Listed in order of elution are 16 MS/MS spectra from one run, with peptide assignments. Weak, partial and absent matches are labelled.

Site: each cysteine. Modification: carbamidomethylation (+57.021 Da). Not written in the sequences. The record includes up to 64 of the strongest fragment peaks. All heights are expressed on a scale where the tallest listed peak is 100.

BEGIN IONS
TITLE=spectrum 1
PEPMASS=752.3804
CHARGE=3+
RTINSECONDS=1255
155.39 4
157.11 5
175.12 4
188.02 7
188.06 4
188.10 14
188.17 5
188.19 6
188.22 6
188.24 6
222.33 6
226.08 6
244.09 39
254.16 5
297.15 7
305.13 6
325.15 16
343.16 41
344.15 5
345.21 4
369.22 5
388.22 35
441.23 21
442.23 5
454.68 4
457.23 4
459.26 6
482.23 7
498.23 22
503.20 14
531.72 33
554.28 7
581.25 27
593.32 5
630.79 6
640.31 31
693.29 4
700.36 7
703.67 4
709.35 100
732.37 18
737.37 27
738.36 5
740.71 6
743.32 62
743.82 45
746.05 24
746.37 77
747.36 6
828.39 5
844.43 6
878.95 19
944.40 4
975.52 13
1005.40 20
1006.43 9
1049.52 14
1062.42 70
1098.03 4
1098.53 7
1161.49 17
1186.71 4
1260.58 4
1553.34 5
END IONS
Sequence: RPEDNLRPEGDFERPTPTK selected as M+1
Estimated confidence: 0.85
Fragment ions:
345.21 y3
975.52 y8
878.95 y15++
1049.52 y18++
254.16 b2
498.23 b4
441.23 b7++
554.28 b9++
640.31 b11++
746.05 p-H2O+++
746.37 p-NH3+++
343.16 internal DNL

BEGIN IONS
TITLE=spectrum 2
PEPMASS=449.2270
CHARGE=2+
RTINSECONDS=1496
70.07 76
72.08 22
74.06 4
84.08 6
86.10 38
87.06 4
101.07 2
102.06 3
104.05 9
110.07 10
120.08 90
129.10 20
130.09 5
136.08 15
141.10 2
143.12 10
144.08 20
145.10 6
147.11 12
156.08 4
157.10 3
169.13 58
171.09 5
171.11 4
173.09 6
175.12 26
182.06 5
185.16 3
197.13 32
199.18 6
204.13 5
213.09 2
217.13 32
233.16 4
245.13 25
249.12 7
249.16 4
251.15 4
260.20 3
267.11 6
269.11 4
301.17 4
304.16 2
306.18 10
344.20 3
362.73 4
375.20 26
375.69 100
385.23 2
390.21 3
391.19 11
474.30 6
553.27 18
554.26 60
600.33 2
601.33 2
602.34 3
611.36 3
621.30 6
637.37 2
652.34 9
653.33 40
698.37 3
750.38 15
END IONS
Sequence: FPVYTN(+0.98)R
Estimated confidence: 0.95
Fragment ions:
175.12 y1
391.19 y3
554.26 y4
653.33 y5
750.38 y6
375.69 y6++
245.13 b2
344.20 b3
217.13 a2
169.13 internal PV-CO
197.13 internal PV
70.07 immonium P
72.08 immonium V
74.06 immonium T
120.08 immonium F
136.08 immonium Y

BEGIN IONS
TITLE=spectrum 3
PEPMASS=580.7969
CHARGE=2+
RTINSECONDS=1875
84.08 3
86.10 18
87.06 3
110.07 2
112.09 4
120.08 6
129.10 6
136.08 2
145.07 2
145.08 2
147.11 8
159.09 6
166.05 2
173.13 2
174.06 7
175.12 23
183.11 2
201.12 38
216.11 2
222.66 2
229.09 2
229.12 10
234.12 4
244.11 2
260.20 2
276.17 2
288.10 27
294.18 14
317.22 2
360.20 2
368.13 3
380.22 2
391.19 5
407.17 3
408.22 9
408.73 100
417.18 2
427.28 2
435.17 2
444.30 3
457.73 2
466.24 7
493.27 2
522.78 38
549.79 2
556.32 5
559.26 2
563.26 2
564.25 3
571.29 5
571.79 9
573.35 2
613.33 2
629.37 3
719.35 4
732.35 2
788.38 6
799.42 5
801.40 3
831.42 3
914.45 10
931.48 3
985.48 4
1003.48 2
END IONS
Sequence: DIDGWEIRR selected as M+1
Estimated confidence: 0.99
Fragment ions:
175.12 y1
444.30 y3
573.35 y4
380.22 y5++
408.73 y6++
931.48 y7
466.24 y7++
522.78 y8++
229.12 b2
985.48 b8
427.28 y3-NH3
556.32 y4-NH3
799.42 y6-NH3
914.45 y7-NH3
457.73 y7-NH3++
201.12 a2
571.29 p-H2O++
571.79 p-NH3++
216.11 internal GW-CO
244.11 internal GW
86.10 immonium L/I
112.09 immonium R-NH3
159.09 immonium W

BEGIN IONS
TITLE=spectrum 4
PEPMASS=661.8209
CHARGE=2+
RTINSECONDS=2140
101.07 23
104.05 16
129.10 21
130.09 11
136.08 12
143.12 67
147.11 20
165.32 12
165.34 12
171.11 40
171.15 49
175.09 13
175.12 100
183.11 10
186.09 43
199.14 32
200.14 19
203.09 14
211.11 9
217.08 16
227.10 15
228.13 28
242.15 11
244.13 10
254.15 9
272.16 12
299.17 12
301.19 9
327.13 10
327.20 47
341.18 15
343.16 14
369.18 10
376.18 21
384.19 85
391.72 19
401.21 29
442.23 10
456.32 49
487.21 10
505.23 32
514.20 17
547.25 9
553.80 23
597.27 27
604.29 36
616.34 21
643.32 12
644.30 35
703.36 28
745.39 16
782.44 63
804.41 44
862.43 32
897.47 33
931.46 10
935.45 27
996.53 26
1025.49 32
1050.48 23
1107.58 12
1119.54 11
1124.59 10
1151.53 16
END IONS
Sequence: GLTDMTVVENDK selected as M+1
Estimated confidence: 0.99
Fragment ions:
147.11 y1
376.18 y3
505.23 y4
604.29 y5
703.36 y6
804.41 y7
935.45 y8
1050.48 y9
1151.53 y10
171.11 b2
272.16 b3
129.10 y1-H2O
130.09 y1-NH3
244.13 y2-H2O
487.21 y4-H2O
254.15 b3-H2O
369.18 b4-H2O
143.12 a2
343.16 internal VEN
442.23 internal VVEN
104.05 immonium M

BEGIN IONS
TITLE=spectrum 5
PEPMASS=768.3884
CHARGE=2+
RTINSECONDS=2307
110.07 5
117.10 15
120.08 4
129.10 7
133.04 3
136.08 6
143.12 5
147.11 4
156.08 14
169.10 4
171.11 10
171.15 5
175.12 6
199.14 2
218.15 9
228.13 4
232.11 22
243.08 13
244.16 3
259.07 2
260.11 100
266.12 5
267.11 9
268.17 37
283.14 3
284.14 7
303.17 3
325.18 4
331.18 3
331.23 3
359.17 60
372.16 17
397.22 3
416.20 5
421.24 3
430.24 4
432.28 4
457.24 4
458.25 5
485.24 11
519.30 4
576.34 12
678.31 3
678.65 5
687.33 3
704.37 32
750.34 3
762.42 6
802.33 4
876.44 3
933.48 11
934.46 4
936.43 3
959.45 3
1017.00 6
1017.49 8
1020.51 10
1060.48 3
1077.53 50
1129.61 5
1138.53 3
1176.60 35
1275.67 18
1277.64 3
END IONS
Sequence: VCVVGSGNWGSTIAK selected as M+1
Estimated confidence: 0.99
Fragment ions:
147.11 y1
218.15 y2
331.23 y3
432.28 y4
519.30 y5
576.34 y6
762.42 y7
933.48 y9
1020.51 y10
1077.53 y11
1176.60 y12
1275.67 y13
260.11 b2
359.17 b3
458.25 b4
959.45 b9
129.10 y1-H2O
232.11 a2
331.18 a3
171.15 internal VV-CO
199.14 internal VV
416.20 internal CVVG
133.04 immonium C(cam)

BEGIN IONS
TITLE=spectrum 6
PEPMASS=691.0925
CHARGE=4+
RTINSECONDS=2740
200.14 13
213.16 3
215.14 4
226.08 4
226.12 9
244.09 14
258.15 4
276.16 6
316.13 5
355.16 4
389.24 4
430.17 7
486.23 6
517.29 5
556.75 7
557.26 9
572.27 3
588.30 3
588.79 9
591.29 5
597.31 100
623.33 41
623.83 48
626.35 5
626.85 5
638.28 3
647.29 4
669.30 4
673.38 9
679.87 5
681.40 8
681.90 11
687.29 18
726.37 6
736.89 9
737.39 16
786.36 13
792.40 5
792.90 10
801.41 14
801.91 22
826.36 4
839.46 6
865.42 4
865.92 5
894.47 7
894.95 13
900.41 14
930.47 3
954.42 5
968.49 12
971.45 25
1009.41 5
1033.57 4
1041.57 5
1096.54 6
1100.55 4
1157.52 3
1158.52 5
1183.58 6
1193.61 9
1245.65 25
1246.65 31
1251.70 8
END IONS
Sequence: KGEQEDVNAWENIPDYERPVLEK selected as M+3
Estimated confidence: 0.95
Fragment ions:
276.16 y2
389.24 y3
1033.57 y8
517.29 y8++
1245.65 y10
623.33 y10++
679.87 y11++
736.89 y12++
801.41 y13++
572.27 b5
687.29 b6
786.36 b7
900.41 b8
971.45 b9
486.23 b9++
1157.52 b10
258.15 y2-H2O
792.40 y13-H2O++
792.90 y13-NH3++
954.42 b9-NH3
430.17 internal WEN
623.83 y10++ 13C
737.39 y12++ 13C
801.91 y13++ 13C
1158.52 b10 13C
1246.65 y10 13C

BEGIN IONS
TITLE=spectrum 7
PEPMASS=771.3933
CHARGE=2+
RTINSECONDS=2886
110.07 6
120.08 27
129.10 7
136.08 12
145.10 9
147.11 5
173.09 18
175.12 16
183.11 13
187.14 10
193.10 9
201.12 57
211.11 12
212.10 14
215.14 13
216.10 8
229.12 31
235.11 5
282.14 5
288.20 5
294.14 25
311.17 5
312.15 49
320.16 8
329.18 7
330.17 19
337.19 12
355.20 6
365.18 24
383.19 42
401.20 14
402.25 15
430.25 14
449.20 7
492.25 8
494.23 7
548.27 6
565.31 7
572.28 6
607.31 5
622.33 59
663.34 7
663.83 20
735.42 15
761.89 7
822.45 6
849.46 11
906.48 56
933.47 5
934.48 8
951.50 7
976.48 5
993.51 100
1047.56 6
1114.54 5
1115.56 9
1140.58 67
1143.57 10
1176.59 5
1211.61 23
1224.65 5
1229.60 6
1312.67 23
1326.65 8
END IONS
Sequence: EVTAFSGNIGYGGLR selected as M+1
Estimated confidence: 0.99
Fragment ions:
175.12 y1
288.20 y2
402.25 y4
565.31 y5
622.33 y6
735.42 y7
849.46 y8
906.48 y9
993.51 y10
1140.58 y11
1211.61 y12
1312.67 y13
229.12 b2
330.17 b3
401.20 b4
548.27 b5
976.48 b10
211.11 b2-H2O
312.15 b3-H2O
383.19 b4-H2O
201.12 a2
761.89 p-H2O++
145.10 internal TA-CO
173.09 internal TA
235.11 internal FS
320.16 internal TAF
120.08 immonium F
136.08 immonium Y

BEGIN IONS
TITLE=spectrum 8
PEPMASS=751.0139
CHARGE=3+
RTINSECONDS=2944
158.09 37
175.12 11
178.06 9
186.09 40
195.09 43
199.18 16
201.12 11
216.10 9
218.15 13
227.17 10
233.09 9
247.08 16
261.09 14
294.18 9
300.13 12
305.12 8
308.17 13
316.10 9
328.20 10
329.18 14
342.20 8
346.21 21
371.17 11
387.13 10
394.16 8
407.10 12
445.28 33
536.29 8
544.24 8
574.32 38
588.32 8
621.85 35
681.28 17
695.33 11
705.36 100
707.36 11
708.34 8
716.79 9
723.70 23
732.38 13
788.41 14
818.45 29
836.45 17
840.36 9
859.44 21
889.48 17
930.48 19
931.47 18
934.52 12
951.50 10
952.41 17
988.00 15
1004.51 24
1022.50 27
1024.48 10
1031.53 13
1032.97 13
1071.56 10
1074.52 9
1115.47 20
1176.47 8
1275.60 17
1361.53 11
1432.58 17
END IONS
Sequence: NANAVTHEDYMDAIMEVQAK selected as M+1
Estimated confidence: 0.99
Fragment ions:
218.15 y2
346.21 y3
445.28 y4
574.32 y5
705.36 y6
818.45 y7
889.48 y8
1004.51 y9
840.36 y14++
1032.97 y18++
186.09 b2
300.13 b3
371.17 b4
708.34 b7
952.41 b9
1115.47 b10
1361.53 b12
681.28 b12++
1432.58 b13
716.79 b13++
201.12 y2-NH3
328.20 y3-H2O
329.18 y3-NH3
158.09 a2
233.09 internal ME-CO
247.08 internal MD
261.09 internal ME

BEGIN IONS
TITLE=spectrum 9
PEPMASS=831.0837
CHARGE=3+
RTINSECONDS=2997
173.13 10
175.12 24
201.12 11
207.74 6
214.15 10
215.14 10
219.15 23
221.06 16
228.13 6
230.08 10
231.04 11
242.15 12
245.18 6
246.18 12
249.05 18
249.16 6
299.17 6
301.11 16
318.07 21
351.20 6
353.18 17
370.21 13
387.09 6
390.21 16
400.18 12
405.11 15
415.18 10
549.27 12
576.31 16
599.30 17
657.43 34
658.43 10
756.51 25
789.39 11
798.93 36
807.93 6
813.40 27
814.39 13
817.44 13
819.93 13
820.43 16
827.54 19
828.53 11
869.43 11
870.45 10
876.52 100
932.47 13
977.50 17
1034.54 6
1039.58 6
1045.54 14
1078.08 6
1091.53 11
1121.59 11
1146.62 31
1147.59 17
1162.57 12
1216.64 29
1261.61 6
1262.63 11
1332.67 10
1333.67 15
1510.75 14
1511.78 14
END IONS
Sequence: CSSSLDSIKPDNN(+0.98)DQAVGIQIVK selected as M+2
Estimated confidence: 0.35
Also possible: CSSSLDSIKPDN(+0.98)NDQAVGIQIVK selected as M+2, 0.35; CSSSLDSIKPDNNDQ(+0.98)AVGIQIVK selected as M+2, 0.05
Fragment ions, assuming the first:
246.18 y2
657.43 y6
756.51 y7
827.54 y8
1511.78 y14
820.43 y15++
1034.54 y19++
1078.08 y20++
1121.59 y21++

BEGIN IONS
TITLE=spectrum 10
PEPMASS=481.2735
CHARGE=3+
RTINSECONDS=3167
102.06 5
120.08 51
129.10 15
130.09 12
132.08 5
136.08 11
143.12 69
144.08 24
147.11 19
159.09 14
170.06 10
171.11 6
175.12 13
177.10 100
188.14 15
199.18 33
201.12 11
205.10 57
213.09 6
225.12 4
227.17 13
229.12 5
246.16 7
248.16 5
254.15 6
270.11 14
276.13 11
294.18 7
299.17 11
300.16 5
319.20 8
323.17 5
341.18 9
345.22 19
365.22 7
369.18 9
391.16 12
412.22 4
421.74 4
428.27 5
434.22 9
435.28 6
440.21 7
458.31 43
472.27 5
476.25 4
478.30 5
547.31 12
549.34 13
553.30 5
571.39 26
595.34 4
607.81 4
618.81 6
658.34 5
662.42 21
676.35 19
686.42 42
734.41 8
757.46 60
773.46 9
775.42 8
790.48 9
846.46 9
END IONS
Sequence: ILPDGVAVELDATK selected as M+1
Estimated confidence: 0.99
Fragment ions:
147.11 y1
248.16 y2
319.20 y3
434.22 y4
547.31 y5
676.35 y6
775.42 y7
846.46 y8
607.81 y12++
227.17 b2
595.34 b6
129.10 y1-H2O
130.09 y1-NH3
658.34 y6-H2O
199.18 a2
102.06 immonium E

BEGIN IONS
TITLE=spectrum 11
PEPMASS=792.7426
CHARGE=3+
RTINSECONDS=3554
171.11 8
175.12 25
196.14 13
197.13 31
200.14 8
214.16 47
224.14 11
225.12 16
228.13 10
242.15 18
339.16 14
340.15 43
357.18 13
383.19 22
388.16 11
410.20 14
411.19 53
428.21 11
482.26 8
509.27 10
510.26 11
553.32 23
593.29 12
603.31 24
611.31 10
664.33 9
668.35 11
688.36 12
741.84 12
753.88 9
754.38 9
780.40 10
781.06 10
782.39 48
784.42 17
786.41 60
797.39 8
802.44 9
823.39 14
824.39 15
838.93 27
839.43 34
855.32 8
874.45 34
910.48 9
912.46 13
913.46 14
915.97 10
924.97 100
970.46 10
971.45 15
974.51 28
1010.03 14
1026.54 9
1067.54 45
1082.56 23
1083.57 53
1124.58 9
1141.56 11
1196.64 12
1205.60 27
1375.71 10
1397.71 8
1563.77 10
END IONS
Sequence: QLDAVTAIGMGLHGTLEDQLHR selected as M+1
Estimated confidence: 0.99
Fragment ions:
175.12 y1
553.32 y4
668.35 y5
797.39 y6
910.48 y7
1205.60 y10
603.31 y10++
1375.71 y12
688.36 y12++
753.88 y13++
1563.77 y14
782.39 y14++
838.93 y15++
874.45 y16++
924.97 y17++
974.51 y18++
1010.03 y19++
1067.54 y20++
242.15 b2
357.18 b3
428.21 b4
915.97 y17-H2O++
224.14 b2-H2O
225.12 b2-NH3
339.16 b3-H2O
340.15 b3-NH3
410.20 b4-H2O
411.19 b4-NH3
509.27 b5-H2O
510.26 b5-NH3
611.31 b6-NH3
214.16 a2
786.41 p-H2O+++
171.11 internal AV
754.38 y13++ 13C
839.43 y15++ 13C

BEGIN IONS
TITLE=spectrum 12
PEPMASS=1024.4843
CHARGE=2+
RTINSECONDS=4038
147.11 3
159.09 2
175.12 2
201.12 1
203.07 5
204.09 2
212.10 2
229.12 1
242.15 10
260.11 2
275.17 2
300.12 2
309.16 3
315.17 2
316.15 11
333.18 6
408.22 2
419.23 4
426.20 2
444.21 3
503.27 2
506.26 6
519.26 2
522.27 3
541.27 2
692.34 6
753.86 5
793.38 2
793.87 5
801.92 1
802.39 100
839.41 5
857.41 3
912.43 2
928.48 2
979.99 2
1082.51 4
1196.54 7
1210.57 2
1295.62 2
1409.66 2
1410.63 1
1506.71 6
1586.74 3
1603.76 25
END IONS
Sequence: SDLQPPNVNGWFWSGSGAK selected as M+1
Estimated confidence: 0.99
Fragment ions:
147.11 y1
275.17 y3
419.23 y5
506.26 y6
692.34 y7
839.41 y8
1082.51 y10
1196.54 y11
1295.62 y12
1409.66 y13
1506.71 y14
753.86 y14++
1603.76 y15
802.39 y15++
203.07 b2
316.15 b3
444.21 b4
541.27 b5
201.12 y2-NH3
1586.74 y15-NH3
793.38 y15-H2O++
793.87 y15-NH3++
857.41 y16-H2O++
426.20 b4-H2O
212.10 internal PN
229.12 internal DL
242.15 internal LQ
309.16 internal PPN
408.22 internal PPNV
522.27 internal PPNVN
159.09 immonium W

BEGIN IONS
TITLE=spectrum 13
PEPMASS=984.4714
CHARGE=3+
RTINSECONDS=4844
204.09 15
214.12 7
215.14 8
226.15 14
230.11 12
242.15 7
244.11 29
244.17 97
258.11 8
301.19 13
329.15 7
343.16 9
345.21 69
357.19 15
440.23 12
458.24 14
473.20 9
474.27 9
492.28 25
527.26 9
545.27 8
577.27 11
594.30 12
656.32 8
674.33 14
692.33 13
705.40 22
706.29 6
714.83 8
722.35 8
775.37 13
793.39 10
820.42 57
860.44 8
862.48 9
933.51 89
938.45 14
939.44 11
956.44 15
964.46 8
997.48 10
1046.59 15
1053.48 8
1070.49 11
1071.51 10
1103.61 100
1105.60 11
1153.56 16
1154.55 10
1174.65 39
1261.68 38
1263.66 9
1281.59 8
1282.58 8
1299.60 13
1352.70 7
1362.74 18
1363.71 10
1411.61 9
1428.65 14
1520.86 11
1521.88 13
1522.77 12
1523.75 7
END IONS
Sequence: WGLTSFTYNTQECTSAGILDNVFTPK selected as M+1
Estimated confidence: 0.98
Fragment ions:
244.17 y2
345.21 y3
492.28 y4
705.40 y6
820.42 y7
933.51 y8
1046.59 y9
1103.61 y10
1174.65 y11
1261.68 y12
1362.74 y13
1522.77 y14
244.11 b2
357.19 b3
458.24 b4
545.27 b5
692.33 b6
793.39 b7
956.44 b8
1070.49 b9
1299.60 b11
1428.65 b12
226.15 y2-H2O
474.27 y4-H2O
440.23 b4-H2O
527.26 b5-H2O
674.33 b6-H2O
775.37 b7-H2O
938.45 b8-H2O
1053.48 b9-NH3
1281.59 b11-H2O
1282.58 b11-NH3
1411.61 b12-NH3
214.12 internal NV
215.14 internal LT
230.11 internal TQ
242.15 internal AGI
258.11 internal QE
329.15 internal DNV
343.16 internal LDN
473.20 internal NTQE

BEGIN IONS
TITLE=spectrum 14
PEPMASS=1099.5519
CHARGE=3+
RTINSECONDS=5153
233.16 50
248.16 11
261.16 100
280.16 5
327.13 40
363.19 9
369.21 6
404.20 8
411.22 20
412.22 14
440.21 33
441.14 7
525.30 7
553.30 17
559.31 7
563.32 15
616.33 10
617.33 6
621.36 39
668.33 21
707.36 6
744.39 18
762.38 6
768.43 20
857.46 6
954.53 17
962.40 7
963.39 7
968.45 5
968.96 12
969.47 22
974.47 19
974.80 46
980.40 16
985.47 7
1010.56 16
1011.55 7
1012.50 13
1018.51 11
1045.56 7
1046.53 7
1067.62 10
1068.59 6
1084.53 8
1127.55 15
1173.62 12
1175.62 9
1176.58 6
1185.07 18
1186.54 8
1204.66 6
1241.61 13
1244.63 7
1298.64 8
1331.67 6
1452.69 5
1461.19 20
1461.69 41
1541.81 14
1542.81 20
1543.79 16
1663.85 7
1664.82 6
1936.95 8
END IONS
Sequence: LFIPNDLLDSMVCLNCNAHLSVFPIYTK selected as M+2
Estimated confidence: 0.85
Also possible: LFIPN(+0.98)DLLDSMVCLNCNAHLSVFPIYTK selected as M+1, 0.15
A deamidated peptide is hard to tell from a heavier isotope of the unmodified one.
Fragment ions, assuming the first:
248.16 y2
411.22 y3
621.36 y5
768.43 y6
954.53 y8
1067.62 y9
1204.66 y10
1663.85 y14
1936.95 y16
968.96 y16++
1018.51 y17++
1127.55 y19++
1185.07 y20++
1241.61 y21++
1461.19 y25++
974.47 y25+++
261.16 b2
525.30 y9-H2O++
1452.69 y25-NH3++
233.16 a2
327.13 internal PND
440.21 internal IPND
553.30 internal PNDLL
668.33 internal PNDLLD
969.47 y16++ 13C
1461.69 y25++ 13C

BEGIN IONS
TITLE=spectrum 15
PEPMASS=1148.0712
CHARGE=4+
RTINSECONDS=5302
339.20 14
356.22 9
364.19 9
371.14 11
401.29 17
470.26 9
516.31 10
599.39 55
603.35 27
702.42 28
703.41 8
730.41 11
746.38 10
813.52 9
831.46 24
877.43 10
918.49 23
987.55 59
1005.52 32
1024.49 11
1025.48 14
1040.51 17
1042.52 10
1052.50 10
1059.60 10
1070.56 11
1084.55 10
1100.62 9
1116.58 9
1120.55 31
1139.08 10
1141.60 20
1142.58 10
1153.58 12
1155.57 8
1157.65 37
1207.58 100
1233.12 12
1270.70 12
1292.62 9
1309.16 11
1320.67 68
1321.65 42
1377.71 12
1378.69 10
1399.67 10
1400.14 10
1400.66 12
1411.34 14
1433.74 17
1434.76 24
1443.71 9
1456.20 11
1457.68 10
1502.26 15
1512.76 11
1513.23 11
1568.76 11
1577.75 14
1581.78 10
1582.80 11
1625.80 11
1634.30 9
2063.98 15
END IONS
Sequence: ELINSEENLLEEFCHLPQKPQEFITN(+0.98)IISDSSEVSDLLR selected as M+2
Estimated confidence: 0.40
Also possible: ELINSEENLLEEFCHLPQ(+0.98)KPQEFITNIISDSSEVSDLLR selected as M+2, 0.25; ELINSEENLLEEFCHLPQKPQ(+0.98)EFITNIISDSSEVSDLLR selected as M+2, 0.20
Fragment ions, assuming the first:
401.29 y3
516.31 y4
603.35 y5
702.42 y6
831.46 y7
918.49 y8
1005.52 y9
1120.55 y10
1207.58 y11
1320.67 y12
1433.74 y13
1309.16 y23++
1411.34 y36+++
356.22 b3
470.26 b4
1042.52 b9
1155.57 b10
1577.75 b26++
1634.30 b27++
1024.49 b9-H2O
1025.48 b9-NH3
1153.58 b19-H2O++
1568.76 b26-H2O++
1625.80 b27-NH3++
339.20 internal LPQ
1434.76 y13 13C

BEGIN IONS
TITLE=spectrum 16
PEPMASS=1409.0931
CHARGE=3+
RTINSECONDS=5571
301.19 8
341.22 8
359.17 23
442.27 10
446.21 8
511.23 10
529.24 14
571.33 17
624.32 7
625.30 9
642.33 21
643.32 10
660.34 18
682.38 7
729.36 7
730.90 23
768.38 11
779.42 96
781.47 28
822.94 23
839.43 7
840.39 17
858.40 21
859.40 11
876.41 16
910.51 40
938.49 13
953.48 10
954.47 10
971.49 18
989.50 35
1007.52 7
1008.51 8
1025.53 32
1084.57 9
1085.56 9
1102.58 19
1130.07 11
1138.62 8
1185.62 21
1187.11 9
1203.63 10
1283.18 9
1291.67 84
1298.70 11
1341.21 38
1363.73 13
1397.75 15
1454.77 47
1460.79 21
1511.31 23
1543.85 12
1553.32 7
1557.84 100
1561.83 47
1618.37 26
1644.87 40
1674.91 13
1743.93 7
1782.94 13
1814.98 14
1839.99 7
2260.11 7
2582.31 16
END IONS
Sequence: NLMSTLSELITLNIVPIINTNDAVSPPPQIDEPIGGRPGK selected as M+1
Estimated confidence: 0.99
Fragment ions:
301.19 y3
571.33 y6
781.47 y8
910.51 y9
1025.53 y10
1138.62 y11
1363.73 y13
682.38 y13++
1460.79 y14
730.90 y14++
1557.84 y15
779.42 y15++
1644.87 y16
822.94 y16++
1743.93 y17
1814.98 y18
1130.07 y22++
1291.67 y25++
1341.21 y26++
1397.75 y27++
1454.77 y28++
1511.31 y29++
1561.83 y30++
1618.37 y31++
1674.91 y32++
1782.94 y34++
359.17 b3
446.21 b4
660.34 b6
876.41 b8
989.50 b9
1102.58 b10
1203.63 b11
1543.85 b14
1007.52 y10-H2O
1008.51 y10-NH3
1283.18 y25-NH3++
1553.32 y30-NH3++
529.24 b5-H2O
642.33 b6-H2O
643.32 b6-NH3
729.36 b7-H2O
858.40 b8-H2O
859.40 b8-NH3
971.49 b9-H2O
1084.57 b10-H2O
1085.56 b10-NH3
1185.62 b11-H2O
1298.70 b12-H2O
341.22 internal LNI
442.27 internal ITLN

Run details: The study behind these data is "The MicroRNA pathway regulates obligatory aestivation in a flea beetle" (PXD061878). Derived from Psylliodes chrysocephalus. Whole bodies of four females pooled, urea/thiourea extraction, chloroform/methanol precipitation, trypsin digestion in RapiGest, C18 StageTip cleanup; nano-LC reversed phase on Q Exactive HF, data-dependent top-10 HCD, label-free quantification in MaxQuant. The sample: material: whole body, adult females (pool of 4). The proteins underwent trypsin digestion. The fragments were produced by HCD.